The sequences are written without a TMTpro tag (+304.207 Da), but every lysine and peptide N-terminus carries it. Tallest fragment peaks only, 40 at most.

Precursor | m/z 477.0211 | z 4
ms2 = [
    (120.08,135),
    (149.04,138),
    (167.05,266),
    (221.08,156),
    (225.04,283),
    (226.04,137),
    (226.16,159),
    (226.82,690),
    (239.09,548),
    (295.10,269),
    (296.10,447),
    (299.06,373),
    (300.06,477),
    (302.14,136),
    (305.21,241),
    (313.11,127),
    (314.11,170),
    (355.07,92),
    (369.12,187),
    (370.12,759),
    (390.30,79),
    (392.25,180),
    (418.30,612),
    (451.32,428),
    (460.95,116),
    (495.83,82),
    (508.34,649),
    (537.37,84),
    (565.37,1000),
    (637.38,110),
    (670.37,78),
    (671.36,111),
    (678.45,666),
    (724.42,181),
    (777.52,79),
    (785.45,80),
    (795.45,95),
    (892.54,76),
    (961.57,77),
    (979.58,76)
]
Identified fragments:
y1 +K: 451.32
y1^2: 226.16
y2 +G: 508.34
y3 +E: 637.38
y4 +S: 724.42
y5 +A: 795.45
b1 +L: 418.30
b2 +F: 565.37
b3 +I: 678.45
b4 +V: 777.52
b5 +D: 892.54
b6 +S: 979.58
b6-18: 961.57
a1: 390.30
a2: 537.37
internal VDS: 302.14
imm F: 120.08
tag ion: 305.21
Peptide call: LFIVDSMASEGK
Confidence: 99%
Elemental formula: C73[13C]14H143N15[15N]4O25S | From protein: Large ribosomal subunit protein uL4 (rplD, P61061) | Protein positions: 123-134 | Species: Bdellovibrio bacteriovorus | Order taken from the database: none

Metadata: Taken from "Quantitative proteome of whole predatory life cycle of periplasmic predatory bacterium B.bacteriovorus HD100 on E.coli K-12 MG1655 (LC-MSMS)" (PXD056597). Organism: Bdellovibrio bacteriovorus HD100. Conditions of this sample: strain: HD100 and K-12 MG1655; material: cell pellet; genotype: wild type; medium: Ca/HEPES buffer. The proteins were cleaved with trypsin. Instrument of acquisition: Orbitrap Fusion Lumos.